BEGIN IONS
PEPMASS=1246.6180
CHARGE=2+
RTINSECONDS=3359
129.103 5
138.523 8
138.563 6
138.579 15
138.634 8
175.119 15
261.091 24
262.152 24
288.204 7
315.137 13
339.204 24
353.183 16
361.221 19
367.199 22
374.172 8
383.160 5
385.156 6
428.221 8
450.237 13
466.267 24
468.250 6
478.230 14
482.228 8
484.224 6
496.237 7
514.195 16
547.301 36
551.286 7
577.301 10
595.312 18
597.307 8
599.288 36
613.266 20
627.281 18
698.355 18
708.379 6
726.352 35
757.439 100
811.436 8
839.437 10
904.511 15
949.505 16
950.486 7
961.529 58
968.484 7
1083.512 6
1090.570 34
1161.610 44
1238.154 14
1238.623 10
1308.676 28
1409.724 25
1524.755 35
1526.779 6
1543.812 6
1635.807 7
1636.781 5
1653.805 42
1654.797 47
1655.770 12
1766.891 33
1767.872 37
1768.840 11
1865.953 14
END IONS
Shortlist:
1. MELN[-17.0265]GVVIEDTFAEGFPIWVSR (confidence 70%)
Neutral mass: 2491.221 Da
Matched peaks:
m/z 175.119: y1
m/z 261.091: b2
m/z 262.152: y2
m/z 353.183: N[-17.0265]GVV internal
m/z 361.221: y3
m/z 367.199: LN[-17.0265]GV internal
m/z 374.172: b3
m/z 547.301: y4
m/z 599.288: a6
m/z 627.281: b6
m/z 698.355: a7
m/z 726.352: b7
m/z 757.439: y6
m/z 811.436: a8
m/z 839.437: b8
m/z 904.511: y7
m/z 961.529: y8
m/z 968.484: b9
m/z 1083.512: b10
m/z 1090.570: y9
m/z 1161.610: y10
m/z 1308.676: y11
m/z 1409.724: y12
m/z 1524.755: y13
m/z 1636.781: y14-17
m/z 1653.805: y14
m/z 1654.797: y14+i
m/z 1766.891: y15
m/z 1865.953: y16

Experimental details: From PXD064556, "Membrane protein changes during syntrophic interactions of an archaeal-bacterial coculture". Species in the dataset: Nitratidesulfovibrio vulgaris str. Hildenborough and Methanococcus maripaludis S2. Proteolytic enzyme: trypsin. Run on Orbitrap Exploris 480, fragmented with HCD.